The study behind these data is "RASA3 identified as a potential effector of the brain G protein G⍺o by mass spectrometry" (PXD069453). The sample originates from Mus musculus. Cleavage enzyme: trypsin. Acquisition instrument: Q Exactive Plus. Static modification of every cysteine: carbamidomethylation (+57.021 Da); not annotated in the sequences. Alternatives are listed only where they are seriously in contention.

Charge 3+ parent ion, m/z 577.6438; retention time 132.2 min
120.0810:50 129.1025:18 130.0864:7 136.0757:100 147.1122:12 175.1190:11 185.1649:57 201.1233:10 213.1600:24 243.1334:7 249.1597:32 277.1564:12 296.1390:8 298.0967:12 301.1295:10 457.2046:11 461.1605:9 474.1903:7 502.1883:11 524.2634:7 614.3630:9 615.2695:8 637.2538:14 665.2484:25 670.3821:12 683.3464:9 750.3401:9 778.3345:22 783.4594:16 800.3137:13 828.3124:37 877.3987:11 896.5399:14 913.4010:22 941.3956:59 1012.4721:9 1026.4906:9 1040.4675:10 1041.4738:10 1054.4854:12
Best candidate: IYSGEGEVLLMAHALK (90%)
Modifications: none
Elemental formula: C78H127N19O23S
Calculated mass: 1729.9073 Da
Backbone bonds with an ion: 5 of 15
Species: Mus musculus
Measured neutral mass: 1729.910 Da
Ions assigned:
129.1025: y(1)-H2O
130.0864: y(1)-NH3
136.0757: Y immonium
147.1122: y(1)
249.1597: a(2)
277.1564: b(2)
670.3821: y(6)
783.4594: y(7)
896.5399: y(8)